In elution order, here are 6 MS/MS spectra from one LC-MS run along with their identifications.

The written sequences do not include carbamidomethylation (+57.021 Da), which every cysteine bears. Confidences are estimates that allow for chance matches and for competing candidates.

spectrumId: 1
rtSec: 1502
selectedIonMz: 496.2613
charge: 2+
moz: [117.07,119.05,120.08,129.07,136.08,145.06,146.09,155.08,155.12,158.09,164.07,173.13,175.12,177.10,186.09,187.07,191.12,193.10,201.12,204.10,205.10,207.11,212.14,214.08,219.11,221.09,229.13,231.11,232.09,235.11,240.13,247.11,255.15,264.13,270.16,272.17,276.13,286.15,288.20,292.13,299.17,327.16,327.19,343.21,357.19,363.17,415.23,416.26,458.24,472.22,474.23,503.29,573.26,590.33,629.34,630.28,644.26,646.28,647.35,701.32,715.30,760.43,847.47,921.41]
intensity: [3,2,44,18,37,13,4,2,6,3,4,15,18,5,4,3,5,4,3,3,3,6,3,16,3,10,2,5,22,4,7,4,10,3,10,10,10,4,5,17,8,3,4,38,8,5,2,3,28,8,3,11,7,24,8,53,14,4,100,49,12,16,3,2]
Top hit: SGSLGSSQLR
Confidence: 0.99
Mods: none
Bond coverage: 8 of 9
Species: Homo sapiens
Peak identities: {"647.35": "y6", "590.33": "y5", "232.09": "b3", "175.12": "y1", "214.08": "b3-H2O", "760.43": "y7", "145.06": "b2", "503.29": "y4", "629.34": "y6-H2O", "288.20": "y2", "204.10": "a3", "416.26": "y3", "117.07": "a2", "158.09": "y1-NH3", "327.16": "b4-H2O", "415.23": "y8-H2O^2"}

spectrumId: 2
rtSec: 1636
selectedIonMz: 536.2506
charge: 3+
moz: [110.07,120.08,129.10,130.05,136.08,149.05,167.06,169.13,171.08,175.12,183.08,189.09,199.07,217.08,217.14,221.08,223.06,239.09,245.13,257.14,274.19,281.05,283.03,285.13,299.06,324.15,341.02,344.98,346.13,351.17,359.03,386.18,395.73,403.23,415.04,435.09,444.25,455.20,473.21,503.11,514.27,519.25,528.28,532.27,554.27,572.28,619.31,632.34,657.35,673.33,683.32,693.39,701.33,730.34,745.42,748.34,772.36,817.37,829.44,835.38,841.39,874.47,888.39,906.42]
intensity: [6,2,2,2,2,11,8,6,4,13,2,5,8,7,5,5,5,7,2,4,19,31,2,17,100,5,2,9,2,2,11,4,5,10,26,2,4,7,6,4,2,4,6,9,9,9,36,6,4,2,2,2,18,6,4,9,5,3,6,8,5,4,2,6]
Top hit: HFTSVEASESEEVR
Confidence: 0.99
Mods: none
Bond coverage: 12 of 13
Species: Homo sapiens
Peak identities: {"619.31": "y5", "274.19": "y2", "701.33": "b6", "285.13": "b2", "175.12": "y1", "403.23": "y3", "572.28": "b5", "554.27": "b5-H2O", "532.27": "y4", "748.34": "y6", "835.38": "y7", "199.07": "SE-H2O internal", "455.20": "b4-H2O", "217.08": "SE internal", "110.07": "immonium H", "473.21": "b4", "730.34": "y6-H2O", "906.42": "y8", "189.09": "TS internal", "841.39": "b8-H2O", "772.36": "b7", "257.14": "a2", "171.08": "TS-H2O internal", "386.18": "b3", "817.37": "y7-H2O", "346.13": "ESE internal", "514.27": "y4-H2O", "683.32": "b6-H2O", "120.08": "immonium F", "673.33": "a6", "351.17": "b6^2"}

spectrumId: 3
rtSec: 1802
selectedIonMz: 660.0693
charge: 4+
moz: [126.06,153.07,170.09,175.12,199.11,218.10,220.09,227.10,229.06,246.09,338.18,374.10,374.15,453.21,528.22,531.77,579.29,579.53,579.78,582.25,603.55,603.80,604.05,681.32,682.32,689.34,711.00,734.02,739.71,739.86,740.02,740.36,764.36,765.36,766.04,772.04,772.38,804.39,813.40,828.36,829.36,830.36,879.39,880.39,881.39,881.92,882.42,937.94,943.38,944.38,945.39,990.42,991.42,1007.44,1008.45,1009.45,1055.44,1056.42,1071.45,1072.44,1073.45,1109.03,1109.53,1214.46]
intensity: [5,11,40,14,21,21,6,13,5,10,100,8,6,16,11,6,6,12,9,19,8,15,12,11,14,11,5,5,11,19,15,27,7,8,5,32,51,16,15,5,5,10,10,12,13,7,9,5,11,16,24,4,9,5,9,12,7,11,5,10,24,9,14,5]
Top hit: PEPPPTQQHFTSVEASESEEVRR
Confidence: 0.90
Mods: none
Bond coverage: 9 of 22
Species: Homo sapiens
Peak identities: {"772.38": "y20^3 iso1", "772.04": "y20^3", "740.36": "y13^2 iso1", "199.11": "a2", "739.86": "y13^2", "804.39": "y21^3", "603.80": "y21^4 iso1", "813.40": "y14^2", "1109.53": "y19^2 iso1", "175.12": "y1", "227.10": "b2", "579.53": "y20^4 iso1", "604.05": "y21^4 iso2", "689.34": "y12^2", "579.78": "y20^4 iso2", "882.42": "y15^2 iso1", "1109.03": "y19^2", "603.55": "y21^4", "881.92": "y15^2", "579.29": "y20^4", "531.77": "y9^2"}

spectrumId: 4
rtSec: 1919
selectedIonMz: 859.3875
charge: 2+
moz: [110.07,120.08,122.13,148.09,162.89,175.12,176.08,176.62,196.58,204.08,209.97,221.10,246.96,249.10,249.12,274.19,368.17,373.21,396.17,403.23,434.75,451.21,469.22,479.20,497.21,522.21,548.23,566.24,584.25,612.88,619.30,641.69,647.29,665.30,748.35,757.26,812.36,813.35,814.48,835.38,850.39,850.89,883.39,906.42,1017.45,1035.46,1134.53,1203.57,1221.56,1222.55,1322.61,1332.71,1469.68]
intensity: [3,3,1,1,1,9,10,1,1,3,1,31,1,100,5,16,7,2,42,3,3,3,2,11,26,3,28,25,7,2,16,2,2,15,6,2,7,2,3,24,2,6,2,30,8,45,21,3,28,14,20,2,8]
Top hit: (-17.03)-QHFTSVEASESEEVR
Confidence: 0.99
Mods: cyclisation to pyroglutamate on the N-terminus
Bond coverage: 12 of 14
Species: Homo sapiens
Peak identities: {"249.10": "b2", "1035.46": "y9", "396.17": "b3", "221.10": "a2", "906.42": "y8", "1221.56": "y11", "497.21": "b4", "566.24": "b5-H2O", "835.38": "y7", "1134.53": "y10", "1322.61": "y12", "274.19": "y2", "619.30": "y5", "665.30": "b6-H2O", "479.20": "b4-H2O", "175.12": "y1", "1469.68": "y13", "1017.45": "y9-H2O", "812.36": "b7", "368.17": "a3", "584.25": "b5", "748.35": "y6", "249.12": "FT internal", "110.07": "immonium H", "120.08": "immonium F", "403.23": "y3", "469.22": "a4", "883.39": "b8", "850.39": "precursor-H2O^2"}

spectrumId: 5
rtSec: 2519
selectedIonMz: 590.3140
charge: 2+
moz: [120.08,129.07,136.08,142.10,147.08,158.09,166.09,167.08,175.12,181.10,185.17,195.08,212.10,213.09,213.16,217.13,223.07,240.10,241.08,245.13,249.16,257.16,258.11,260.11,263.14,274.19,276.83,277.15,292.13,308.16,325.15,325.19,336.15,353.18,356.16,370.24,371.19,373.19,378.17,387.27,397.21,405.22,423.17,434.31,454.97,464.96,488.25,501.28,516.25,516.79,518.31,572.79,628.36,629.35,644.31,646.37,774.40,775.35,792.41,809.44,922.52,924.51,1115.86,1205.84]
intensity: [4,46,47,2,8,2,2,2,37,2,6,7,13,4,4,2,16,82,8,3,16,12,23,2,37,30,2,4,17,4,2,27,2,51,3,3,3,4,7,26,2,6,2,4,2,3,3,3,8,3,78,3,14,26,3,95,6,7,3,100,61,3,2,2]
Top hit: EQLYQMIVR
Confidence: 0.99
Mods: none
Bond coverage: 7 of 8
Species: Homo sapiens
Peak identities: {"809.44": "y6", "646.37": "y5", "240.10": "b2-H2O", "518.31": "y4", "922.52": "y7", "353.18": "b3-H2O", "136.08": "immonium Y", "175.12": "y1", "274.19": "y2", "387.27": "y3", "629.35": "y5-NH3", "258.11": "b2", "292.13": "YQ internal", "249.16": "LY-CO internal", "257.16": "y2-NH3", "516.25": "b4-H2O", "241.08": "b2-NH3", "775.35": "b6-H2O", "185.17": "IV-CO internal", "405.22": "QLY internal", "277.15": "LY internal", "213.16": "IV internal", "373.19": "QMI internal", "371.19": "b3", "245.13": "MI internal", "370.24": "y3-NH3", "501.28": "y4-NH3", "792.41": "y6-NH3", "644.31": "b5-H2O", "423.17": "YQM internal", "158.09": "y1-NH3", "260.11": "QM internal"}

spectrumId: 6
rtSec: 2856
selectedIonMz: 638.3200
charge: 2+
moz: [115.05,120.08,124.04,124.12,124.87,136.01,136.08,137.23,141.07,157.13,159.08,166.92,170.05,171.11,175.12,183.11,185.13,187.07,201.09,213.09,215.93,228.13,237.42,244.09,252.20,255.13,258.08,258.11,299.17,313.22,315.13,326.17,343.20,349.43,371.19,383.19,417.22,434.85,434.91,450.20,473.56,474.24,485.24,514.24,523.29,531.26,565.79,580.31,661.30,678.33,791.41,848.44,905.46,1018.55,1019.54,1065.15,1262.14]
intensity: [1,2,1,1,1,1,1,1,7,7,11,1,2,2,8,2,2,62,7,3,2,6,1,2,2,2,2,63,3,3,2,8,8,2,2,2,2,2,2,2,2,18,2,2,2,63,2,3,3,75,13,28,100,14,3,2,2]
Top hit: GEALGGLFGGGGQR
Confidence: 0.90
Mods: none
Bond coverage: 10 of 13
Species: Homo sapiens
Peak identities: {"905.46": "y10", "678.33": "y7", "258.11": "b3", "531.26": "y6", "187.07": "b2", "848.44": "y9", "474.24": "y5", "1018.55": "y11", "791.41": "y8", "159.08": "a2", "175.12": "y1", "343.20": "a4", "157.13": "AL-CO internal", "201.09": "EA internal", "228.13": "LGG internal", "661.30": "y7-NH3", "299.17": "ALGG internal", "580.31": "b7-H2O", "120.08": "immonium F", "514.24": "y6-NH3", "185.13": "AL internal", "417.22": "y4", "485.24": "b6", "371.19": "b4", "171.11": "LG internal", "115.05": "GG internal"}

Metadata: Sample origin: Homo sapiens. Note that fragmentation was by HCD.